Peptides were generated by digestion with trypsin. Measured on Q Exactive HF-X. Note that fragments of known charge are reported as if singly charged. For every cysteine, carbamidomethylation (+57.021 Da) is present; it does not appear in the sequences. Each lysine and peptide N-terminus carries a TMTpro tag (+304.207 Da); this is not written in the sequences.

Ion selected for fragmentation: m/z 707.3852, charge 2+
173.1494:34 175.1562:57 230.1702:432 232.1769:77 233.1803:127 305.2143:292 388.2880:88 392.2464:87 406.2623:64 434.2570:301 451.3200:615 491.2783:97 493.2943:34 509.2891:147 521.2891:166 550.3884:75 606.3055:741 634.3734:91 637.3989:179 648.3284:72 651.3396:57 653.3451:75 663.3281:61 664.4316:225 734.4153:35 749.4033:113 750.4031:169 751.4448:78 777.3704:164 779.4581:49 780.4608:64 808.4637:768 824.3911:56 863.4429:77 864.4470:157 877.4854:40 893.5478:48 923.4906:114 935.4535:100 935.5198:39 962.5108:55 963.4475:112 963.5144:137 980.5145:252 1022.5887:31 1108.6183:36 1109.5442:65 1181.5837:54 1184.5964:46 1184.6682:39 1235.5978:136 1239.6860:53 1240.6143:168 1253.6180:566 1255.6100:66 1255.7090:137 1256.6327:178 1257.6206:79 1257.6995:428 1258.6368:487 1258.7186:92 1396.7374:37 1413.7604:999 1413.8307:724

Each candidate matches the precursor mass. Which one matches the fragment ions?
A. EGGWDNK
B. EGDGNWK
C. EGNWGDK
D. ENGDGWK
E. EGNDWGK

Answer: B (EGDGNWK).

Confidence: 99%
Labelled peaks: {"451.32": "y1+", "637.40": "y2+", "751.44": "y3+", "808.46": "y4+", "923.49": "y5+", "980.51": "y6+", "434.26": "b1+", "491.28": "b2+", "606.31": "b3+", "663.33": "b4+", "777.37": "b5+", "963.45": "b6+", "734.42": "y3-NH3+", "406.26": "a1+", "935.45": "a6+", "1413.76": "parent+", "305.21": "whole tag"}